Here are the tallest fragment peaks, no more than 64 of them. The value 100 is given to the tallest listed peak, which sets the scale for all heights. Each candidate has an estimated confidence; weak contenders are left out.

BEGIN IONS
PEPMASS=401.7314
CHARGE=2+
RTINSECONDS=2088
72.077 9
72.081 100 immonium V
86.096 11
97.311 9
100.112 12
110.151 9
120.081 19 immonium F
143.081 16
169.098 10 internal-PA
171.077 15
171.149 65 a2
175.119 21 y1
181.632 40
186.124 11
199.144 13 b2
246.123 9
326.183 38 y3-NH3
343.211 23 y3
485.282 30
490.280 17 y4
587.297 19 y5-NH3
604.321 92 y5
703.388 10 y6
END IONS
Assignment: VVNFPAR, probability 99%
PTMs: none; Monoisotopic mass: 801.4497 Da; Error: -1.8 ppm; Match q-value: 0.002; Residues the ladder does not order: P5-A6

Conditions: The sample comes from Arabidopsis thaliana. The study asks how light and the E3 ligase COP1 control intron retention and nuclear detainment of intron-retained transcripts through the spliceosome during Arabidopsis seedling photomorphogenesis. For this proteomics part, tagged dominant cop1-6 suppressor proteins (DCS1–DCS6) were immunoprecipitated from overexpression lines, and co-purified proteins were identified to define the DCS interactomes and their links to the spliceosome. Sample details: genotype: DCS1 overexpression (YFP tag); treatment: immunoprecipitation bait DCS1 (YFP tag). Enzymatic digestion was performed using trypsin. Fragmentation by HCD; spectra measured on Orbitrap Fusion.